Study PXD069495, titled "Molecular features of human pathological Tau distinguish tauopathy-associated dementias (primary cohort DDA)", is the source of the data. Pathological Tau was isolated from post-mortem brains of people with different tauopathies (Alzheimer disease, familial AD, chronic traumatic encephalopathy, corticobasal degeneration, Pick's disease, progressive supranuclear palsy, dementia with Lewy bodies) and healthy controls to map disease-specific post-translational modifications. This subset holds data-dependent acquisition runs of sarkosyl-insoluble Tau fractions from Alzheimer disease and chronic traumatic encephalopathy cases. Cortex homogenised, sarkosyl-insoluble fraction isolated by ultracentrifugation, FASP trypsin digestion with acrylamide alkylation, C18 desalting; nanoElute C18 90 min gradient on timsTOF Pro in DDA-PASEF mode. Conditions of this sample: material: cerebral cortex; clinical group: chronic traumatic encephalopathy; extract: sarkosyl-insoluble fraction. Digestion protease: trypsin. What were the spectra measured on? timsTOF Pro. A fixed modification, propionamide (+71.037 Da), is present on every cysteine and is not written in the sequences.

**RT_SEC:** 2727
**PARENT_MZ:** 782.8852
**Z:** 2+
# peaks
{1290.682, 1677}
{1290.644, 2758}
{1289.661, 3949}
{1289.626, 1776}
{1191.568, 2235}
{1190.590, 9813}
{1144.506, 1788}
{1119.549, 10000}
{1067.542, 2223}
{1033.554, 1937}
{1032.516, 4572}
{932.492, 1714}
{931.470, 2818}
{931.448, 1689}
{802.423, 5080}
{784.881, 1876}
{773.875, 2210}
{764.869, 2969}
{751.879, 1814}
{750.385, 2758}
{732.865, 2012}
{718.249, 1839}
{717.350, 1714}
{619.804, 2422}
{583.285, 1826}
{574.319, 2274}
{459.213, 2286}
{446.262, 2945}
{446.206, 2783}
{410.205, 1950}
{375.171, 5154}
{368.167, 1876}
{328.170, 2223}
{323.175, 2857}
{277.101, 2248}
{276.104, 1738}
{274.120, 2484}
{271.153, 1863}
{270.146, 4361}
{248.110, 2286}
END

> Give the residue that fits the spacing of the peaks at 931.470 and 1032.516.
Spacing 101.046 -> threonine (T), residue mass 101.048.

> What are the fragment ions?
y10+ 1119.549 | y11+ 1190.590 | b3+ 375.171 | y7+ 802.423 | y9+ 1032.516 | y12+ 1289.661 | y4+ 446.262 | y8+ 931.470 | b4+ 446.206 | int(CV) 274.120 | a2+ 248.110 | y5+ 574.319 | precursor-H2O++ 773.875 | b2+ 276.104

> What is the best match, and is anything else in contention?
1) TCVASTELDQDLAK 0.99

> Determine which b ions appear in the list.
b2, b3 and b4.